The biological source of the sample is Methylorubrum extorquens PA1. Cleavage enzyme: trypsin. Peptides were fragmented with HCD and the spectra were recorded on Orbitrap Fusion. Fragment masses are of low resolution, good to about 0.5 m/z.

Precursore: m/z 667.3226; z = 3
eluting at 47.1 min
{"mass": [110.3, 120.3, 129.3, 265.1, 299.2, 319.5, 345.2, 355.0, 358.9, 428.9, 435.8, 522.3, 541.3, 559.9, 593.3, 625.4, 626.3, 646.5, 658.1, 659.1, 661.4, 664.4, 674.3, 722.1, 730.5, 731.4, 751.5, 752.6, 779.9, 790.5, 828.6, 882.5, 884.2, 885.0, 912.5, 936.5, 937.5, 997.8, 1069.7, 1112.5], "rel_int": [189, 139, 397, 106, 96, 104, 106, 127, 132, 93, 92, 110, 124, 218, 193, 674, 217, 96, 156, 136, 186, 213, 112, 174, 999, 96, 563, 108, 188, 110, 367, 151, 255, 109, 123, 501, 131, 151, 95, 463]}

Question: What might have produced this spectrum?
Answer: {"KSEPVPLHDDMSAAEAFR": "near certain, 99%"}

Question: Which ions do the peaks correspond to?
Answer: b(3) = 345.2, y(4) = 522.3, b(5) = 541.3, b(10)++ = 559.9, y(5) = 593.3, y(11)++ or b(11)++ = 625.4, y(6)-H2O = 646.5, prec-H2O+++ = 661.4, y(6) = 664.4, y(13)++ = 730.5, b(7) or y(7) = 751.5, y(14)++ = 779.9, y(15)++ = 828.6, y(8) = 882.5, y(17)++ = 936.5, y(10) = 1112.5

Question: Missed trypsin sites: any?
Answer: After K1; 1 in total.

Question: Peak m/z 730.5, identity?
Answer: m/z 730.5 represents y(13)++, namely the last 13 residues (PLHDDMSAAEAFR), charge 2+.

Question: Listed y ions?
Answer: y4, y5, y6, y8, y10, y13, y14, y15 and y17.